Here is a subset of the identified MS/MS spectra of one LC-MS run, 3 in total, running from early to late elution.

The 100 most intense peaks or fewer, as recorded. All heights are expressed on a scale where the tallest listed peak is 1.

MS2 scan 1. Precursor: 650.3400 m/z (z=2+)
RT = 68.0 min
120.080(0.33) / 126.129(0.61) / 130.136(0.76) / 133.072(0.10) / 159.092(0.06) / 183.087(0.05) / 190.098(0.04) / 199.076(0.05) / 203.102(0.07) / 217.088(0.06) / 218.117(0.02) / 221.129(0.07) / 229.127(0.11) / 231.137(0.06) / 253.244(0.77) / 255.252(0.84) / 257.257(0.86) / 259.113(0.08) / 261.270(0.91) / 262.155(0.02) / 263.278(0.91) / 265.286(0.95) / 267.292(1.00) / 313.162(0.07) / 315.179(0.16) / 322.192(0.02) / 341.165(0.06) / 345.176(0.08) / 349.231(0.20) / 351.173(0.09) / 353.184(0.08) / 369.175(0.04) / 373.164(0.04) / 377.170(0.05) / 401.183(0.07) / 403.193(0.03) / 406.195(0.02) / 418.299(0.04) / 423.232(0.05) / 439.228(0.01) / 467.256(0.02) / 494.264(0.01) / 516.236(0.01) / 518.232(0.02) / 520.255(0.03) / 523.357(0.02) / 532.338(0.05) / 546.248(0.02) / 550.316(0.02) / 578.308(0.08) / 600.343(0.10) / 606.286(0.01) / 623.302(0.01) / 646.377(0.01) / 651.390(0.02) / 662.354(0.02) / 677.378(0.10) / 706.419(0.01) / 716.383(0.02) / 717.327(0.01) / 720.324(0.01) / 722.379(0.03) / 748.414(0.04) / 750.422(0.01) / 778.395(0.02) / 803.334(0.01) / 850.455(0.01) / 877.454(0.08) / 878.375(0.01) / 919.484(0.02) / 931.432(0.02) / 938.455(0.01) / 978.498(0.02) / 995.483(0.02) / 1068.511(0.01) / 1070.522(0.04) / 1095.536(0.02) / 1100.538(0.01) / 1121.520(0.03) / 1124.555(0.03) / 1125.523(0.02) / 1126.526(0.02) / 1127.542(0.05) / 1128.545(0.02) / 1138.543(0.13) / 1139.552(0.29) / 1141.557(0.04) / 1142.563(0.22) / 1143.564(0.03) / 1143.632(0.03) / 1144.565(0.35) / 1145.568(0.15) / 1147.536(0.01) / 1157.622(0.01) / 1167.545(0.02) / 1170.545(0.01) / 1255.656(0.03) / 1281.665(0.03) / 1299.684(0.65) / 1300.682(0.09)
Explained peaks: 120.080 F immonium, 126.129 tag reporter, 130.136 tag reporter, 353.184 y_6-NH3++, 423.232 y_3+, 550.316 a_3+, 578.308 b_3+, 606.286 y_5-NH3+, 623.302 y_5+, 677.378 b_4+, 722.379 y_6+, 748.414 b_5+, 877.454 b_6+, 938.455 y_8+, 978.498 b_7+, 1299.684 precursor+, 1300.682 precursor+ isotope
Ranked matches:
  [TMTpro]-GSEVAETFR 0.90
PTMs: a TMTpro tag on the N-terminus | Molecular formula: C50[13C]7H91N13[15N]2O19 | Precursor neutral mass: 1298.665 Da

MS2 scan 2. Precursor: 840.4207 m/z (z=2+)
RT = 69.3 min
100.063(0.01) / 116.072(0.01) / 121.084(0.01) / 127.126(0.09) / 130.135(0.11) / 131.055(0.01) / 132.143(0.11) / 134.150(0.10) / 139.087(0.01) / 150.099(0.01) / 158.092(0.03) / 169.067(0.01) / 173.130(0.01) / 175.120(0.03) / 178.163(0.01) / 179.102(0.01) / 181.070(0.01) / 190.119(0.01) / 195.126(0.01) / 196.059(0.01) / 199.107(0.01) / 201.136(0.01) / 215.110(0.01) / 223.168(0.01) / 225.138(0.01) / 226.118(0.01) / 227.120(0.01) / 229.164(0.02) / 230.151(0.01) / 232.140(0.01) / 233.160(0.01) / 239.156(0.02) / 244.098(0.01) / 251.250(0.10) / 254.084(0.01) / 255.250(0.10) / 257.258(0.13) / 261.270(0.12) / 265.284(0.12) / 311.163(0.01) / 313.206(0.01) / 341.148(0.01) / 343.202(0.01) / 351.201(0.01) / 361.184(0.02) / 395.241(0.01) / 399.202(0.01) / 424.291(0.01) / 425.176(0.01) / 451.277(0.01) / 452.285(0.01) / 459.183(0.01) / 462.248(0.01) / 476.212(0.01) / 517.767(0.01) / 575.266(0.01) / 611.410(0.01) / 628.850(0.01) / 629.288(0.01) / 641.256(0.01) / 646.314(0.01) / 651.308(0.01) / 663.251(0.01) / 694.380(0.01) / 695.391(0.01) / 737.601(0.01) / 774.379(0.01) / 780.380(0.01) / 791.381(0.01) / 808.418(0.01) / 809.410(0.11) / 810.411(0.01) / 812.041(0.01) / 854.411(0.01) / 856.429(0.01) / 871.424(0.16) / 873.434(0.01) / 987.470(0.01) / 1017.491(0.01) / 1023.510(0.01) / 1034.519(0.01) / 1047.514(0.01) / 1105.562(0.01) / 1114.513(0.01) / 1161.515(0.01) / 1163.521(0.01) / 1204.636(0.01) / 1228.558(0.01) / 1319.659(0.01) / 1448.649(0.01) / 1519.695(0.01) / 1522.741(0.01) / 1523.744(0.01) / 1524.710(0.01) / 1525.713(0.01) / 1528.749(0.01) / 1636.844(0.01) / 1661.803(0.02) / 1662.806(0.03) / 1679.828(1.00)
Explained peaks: 127.126 tag reporter, 130.135 tag reporter, 132.143 tag reporter, 134.150 tag reporter, 158.092 y_1-NH3+, 175.120 y_1+, 215.110 y_2-NH3+, 232.140 y_2+, 361.184 y_3+, 424.291 a_1+, 452.285 b_1+, 459.183 y_4-NH3+, 476.212 y_4+, 629.288 y_6-NH3+, 646.314 y_6+, 694.380 b_3+, 774.379 y_7+, 809.410 b_4+, 810.411 b_4+ isotope, 854.411 y_8-NH3+, 871.424 y_8+, 1017.491 b_6-NH3+, 1034.519 b_6+, 1105.562 b_7+, 1114.513 y_10+, 1204.636 b_8+, 1228.558 y_11+, 1319.659 b_9+, 1679.828 precursor+
Ranked matches:
  [TMTpro]-FNQDPQAVDEGR 0.90
PTMs: a TMTpro tag on the N-terminus | Molecular formula: C65[13C]7H111N19[15N]2O25 | Precursor neutral mass: 1678.827 Da

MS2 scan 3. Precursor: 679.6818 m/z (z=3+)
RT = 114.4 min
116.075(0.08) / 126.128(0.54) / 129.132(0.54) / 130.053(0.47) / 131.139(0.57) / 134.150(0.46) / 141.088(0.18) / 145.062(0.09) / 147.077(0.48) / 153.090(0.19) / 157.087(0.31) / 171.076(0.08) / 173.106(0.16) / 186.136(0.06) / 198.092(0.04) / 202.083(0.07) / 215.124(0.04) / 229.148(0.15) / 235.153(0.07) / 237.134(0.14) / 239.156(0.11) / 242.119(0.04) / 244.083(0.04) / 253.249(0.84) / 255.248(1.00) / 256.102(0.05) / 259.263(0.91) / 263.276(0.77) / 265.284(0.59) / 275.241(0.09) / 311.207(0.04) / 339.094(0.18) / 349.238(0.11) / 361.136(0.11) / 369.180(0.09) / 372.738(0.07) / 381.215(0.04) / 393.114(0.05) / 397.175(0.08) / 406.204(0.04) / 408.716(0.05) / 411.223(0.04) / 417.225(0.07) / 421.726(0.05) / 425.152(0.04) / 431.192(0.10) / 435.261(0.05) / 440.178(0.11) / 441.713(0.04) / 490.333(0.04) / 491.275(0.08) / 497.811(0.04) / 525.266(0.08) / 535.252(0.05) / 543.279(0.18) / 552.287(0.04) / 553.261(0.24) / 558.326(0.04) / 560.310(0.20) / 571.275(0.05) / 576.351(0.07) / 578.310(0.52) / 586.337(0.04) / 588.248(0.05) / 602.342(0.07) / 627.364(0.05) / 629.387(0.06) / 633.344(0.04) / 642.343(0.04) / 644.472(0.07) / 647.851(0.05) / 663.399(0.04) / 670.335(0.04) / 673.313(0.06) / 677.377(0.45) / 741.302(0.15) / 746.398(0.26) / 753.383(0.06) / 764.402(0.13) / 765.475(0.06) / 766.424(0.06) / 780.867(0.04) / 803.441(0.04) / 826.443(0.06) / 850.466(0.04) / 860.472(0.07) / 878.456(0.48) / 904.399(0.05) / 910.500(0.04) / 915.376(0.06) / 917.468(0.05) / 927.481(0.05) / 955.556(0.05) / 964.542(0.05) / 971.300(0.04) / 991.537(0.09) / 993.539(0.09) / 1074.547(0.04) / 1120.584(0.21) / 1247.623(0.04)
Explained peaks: 126.128 tag reporter, 129.132 tag reporter, 131.139 tag reporter, 134.150 tag reporter, 147.077 y_1+, 361.136 int SGES, 491.275 b_2+, 560.310 b_3-H2O+, 571.275 int PSGESL, 578.310 b_3+, 677.377 b_4+, 746.398 b_5-H2O+, 764.402 b_5+, 878.456 b_6+, 917.468 y_9+, 991.537 b_7+, 1120.584 b_8+
Ranked matches:
  [TMTpro]-ADSVSNLEPSGESLVTQ 0.99
PTMs: a TMTpro tag on the N-terminus | Molecular formula: C79[13C]7H142N20[15N]2O34 | Precursor neutral mass: 2036.024 Da

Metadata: Organism(s): Cricetulus griseus. Conditions of this sample: run type: fraction series; strain: CHO-K1 GS; material: cells; extract: tryptic peptides, high pH reversed-phase fraction; fraction: fraction 1. Proteins were cut into peptides with trypsin. The instrument used was timsTOF Pro.